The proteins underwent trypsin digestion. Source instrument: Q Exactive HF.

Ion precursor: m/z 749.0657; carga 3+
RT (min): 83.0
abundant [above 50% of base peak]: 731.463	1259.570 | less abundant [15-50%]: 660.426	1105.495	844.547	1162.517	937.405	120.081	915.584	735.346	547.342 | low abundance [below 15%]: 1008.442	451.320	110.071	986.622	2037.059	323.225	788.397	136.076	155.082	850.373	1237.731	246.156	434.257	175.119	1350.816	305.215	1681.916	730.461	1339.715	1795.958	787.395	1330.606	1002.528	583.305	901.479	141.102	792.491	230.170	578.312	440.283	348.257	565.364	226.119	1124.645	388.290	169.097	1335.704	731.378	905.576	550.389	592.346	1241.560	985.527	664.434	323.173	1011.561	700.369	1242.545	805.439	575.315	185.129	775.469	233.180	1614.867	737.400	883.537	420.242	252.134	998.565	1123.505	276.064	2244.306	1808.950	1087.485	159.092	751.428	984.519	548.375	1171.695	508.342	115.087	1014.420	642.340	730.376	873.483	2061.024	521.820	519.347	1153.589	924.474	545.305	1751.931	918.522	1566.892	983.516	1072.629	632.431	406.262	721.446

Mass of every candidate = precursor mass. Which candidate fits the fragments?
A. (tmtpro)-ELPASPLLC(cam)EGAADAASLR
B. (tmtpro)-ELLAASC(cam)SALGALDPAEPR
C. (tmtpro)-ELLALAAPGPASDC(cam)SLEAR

Pick C, (tmtpro)-ELLALAAPGPASDC(cam)SLEAR. The matched b and y ions number 3 for A, 5 for B and 18 for C.

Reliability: firm, 99%
Fragment matches:
141.102 internal-AP-CO
155.082 internal-PG
169.097 internal-AP
175.119 y1
185.129 internal-LA
226.119 internal-APG
246.156 y2
252.134 internal-PGP
276.064 internal-DC(cam)
305.215 whole tag
323.173 internal-APGP
406.262 a1
434.257 b1
519.347 a2
547.342 b2
575.315 y5
632.431 a3
660.426 b3
731.463 b4
735.346 y6
844.547 b5
850.373 y7
915.584 b6
937.405 y8
986.622 b7
1008.442 y9
1087.485 y10-H2O
1105.495 y10
1162.517 y11
1241.560 y12-H2O
1242.545 y12-NH3
1259.570 y12
1330.606 y13